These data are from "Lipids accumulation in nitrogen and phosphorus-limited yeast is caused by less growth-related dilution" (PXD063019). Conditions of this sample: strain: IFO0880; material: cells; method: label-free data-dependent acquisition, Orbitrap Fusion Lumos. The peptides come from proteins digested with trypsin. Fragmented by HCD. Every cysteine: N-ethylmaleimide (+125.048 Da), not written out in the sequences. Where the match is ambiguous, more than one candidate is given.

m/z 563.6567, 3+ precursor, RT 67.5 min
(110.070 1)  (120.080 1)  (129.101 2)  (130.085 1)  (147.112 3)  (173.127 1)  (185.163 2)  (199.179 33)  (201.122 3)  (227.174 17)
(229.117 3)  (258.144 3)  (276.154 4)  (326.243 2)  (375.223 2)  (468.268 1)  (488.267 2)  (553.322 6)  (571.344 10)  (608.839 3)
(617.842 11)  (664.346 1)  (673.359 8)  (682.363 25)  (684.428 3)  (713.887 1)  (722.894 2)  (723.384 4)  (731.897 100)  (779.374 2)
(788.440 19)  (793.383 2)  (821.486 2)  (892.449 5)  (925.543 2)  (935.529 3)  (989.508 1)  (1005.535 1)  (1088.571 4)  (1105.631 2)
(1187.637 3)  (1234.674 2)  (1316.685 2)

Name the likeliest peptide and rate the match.
LLVEEGLNHLPVVEK (confidence 99%)

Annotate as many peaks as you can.
110.070: imm. H | 129.101: y1-H2O | 130.085: y1-NH3 | 147.112: y1 | 199.179: a2 | 201.122: int(VE-CO) | 227.174: b2 | 229.117: int(VE) | 258.144: y2-H2O | 276.154: y2 | 326.243: b3 | 375.223: y3 | 468.268: y8^2 | 488.267: y13^3 | 553.322: y10^2 | 571.344: y5 | 608.839: y11-H2O^2 | 617.842: y11^2 | 673.359: y12-H2O^2 | 682.363: y12^2 | 684.428: y6 | 722.894: y13-H2O^2 | 723.384: y13-NH3^2 | 731.897: y13^2 | 788.440: y14^2 | 821.486: y7 | 935.529: y8 | 1005.535: b9 | 1105.631: y10 | 1234.674: y11